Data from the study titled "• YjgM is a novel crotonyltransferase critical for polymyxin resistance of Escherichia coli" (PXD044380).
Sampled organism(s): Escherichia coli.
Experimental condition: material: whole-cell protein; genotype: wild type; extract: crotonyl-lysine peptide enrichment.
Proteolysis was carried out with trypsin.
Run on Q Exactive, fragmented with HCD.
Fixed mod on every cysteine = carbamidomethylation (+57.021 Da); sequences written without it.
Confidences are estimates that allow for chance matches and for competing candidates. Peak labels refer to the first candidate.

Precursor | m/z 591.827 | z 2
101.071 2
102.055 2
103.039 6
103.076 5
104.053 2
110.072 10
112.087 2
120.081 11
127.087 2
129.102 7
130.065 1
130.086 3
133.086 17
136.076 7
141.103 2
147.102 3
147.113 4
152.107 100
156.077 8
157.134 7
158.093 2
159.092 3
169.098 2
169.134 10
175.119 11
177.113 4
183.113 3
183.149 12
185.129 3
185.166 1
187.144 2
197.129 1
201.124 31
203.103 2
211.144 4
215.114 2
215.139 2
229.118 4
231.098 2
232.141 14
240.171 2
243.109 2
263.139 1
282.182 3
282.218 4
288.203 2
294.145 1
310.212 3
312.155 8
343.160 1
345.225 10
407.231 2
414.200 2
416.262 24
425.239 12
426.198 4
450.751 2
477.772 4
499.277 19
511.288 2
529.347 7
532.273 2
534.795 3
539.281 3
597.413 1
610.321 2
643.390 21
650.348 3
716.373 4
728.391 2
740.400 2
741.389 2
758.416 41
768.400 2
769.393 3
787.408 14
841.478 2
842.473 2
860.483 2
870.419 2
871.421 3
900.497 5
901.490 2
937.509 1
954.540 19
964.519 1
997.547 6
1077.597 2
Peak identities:
m/z 112.087: imm R-NH3
m/z 158.093: y1-NH3
m/z 175.119: y1
m/z 201.124: a2
m/z 215.114: y2-NH3
m/z 229.118: b2
m/z 232.141: y2
m/z 343.160: int(DNI)
m/z 345.225: y3
m/z 407.231: b3-H2O
m/z 414.200: int(DNIA)
m/z 416.262: y4
m/z 425.239: b3
m/z 426.198: int(K(cr)DN)
m/z 477.772: y8 2+
m/z 529.347: y5
m/z 539.281: int(LK(cr)DN)
m/z 643.390: y6
m/z 740.400: y7-H2O
m/z 741.389: y7-NH3
m/z 758.416: y7
m/z 937.509: y8-NH3
m/z 954.540: y8
Putative IDs: {"DLK(cr)DNIALGR": "almost certain, 99%"}
Modified residues: crotonylation on K3 | Monoisotopic mass: 1181.6404 Da | Share of listed intensity explained: 38% | Cleavages seen: 8 of 9 | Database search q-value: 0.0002 | Source protein: Chain length determinant protein (wzzB, P76372) | Position in protein: 166-175 | Precursor neutral mass: 1181.639 Da